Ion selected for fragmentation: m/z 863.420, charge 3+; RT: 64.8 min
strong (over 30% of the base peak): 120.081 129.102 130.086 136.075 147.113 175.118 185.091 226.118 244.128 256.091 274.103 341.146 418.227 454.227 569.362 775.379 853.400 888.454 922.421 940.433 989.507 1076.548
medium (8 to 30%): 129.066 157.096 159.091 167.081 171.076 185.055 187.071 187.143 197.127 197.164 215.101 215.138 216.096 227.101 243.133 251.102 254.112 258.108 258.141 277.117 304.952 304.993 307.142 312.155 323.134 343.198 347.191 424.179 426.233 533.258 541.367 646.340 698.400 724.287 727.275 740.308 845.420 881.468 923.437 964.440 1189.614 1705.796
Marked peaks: {"147.11": "y1+ +K", "347.19": "y3+ +AE", "418.23": "y4+ +A", "533.26": "y5+ +D", "646.34": "y6+ +L", "775.38": "y7+ +E", "888.45": "y8+ +L", "989.51": "y9+ +T", "1076.55": "y10+ +S", "1189.61": "y11+ +L", "740.31": "b7+", "853.40": "b8+ +L", "940.43": "b9+ +S", "129.10": "y1-H2O+", "130.09": "y1-NH3+", "258.14": "y2-H2O+", "922.42": "b9-H2O+", "258.11": "int. DAA"}
Ranking:
  VVSHDDSLSPSSSTLSTLELDAAEK: near certain
Mods: none | Molecular formula: C108H178N28O45 | Bond coverage: 13 of 24 | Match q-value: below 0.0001 | Protein: Myocardin-related transcription factor B (Mrtfb, P59759) | Residues: 529-553 | Neutral mass: 2587.238 Da

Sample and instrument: Material from Mus musculus was analysed. Conditions of this sample: material: male germ cells; fraction: fraction 1. The protein sample was treated with trypsin for digestion. The fragmentation method was HCD, and the measurements were made on Q Exactive HF.